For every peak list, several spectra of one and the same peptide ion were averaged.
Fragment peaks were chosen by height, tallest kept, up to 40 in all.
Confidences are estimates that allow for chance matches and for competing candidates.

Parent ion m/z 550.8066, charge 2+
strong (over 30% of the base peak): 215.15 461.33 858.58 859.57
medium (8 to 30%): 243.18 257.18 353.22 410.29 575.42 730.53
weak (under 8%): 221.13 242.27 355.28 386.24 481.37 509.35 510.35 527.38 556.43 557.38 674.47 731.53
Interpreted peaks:
215.15 → a2
243.18 → b2
353.22 → b4-H2O
410.29 → b5-H2O
461.33 → y5
509.35 → b6-H2O
527.38 → b6
556.43 → y6-H2O
730.53 → y8
731.53 → y8 13C
858.58 → y10
859.57 → y10 13C
Ranking:
1. EIAGGVLASGAR, probability 90%
Elemental formula: C46H81N15O16
Monoisotopic mass: 1099.5986 Da
Explained intensity: 87%
Backbone bonds with an ion: 4 of 11

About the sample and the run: organism=Zea mays. Fragment ions were generated by HCD. Fragment m/z values are accurate only to about 0.5.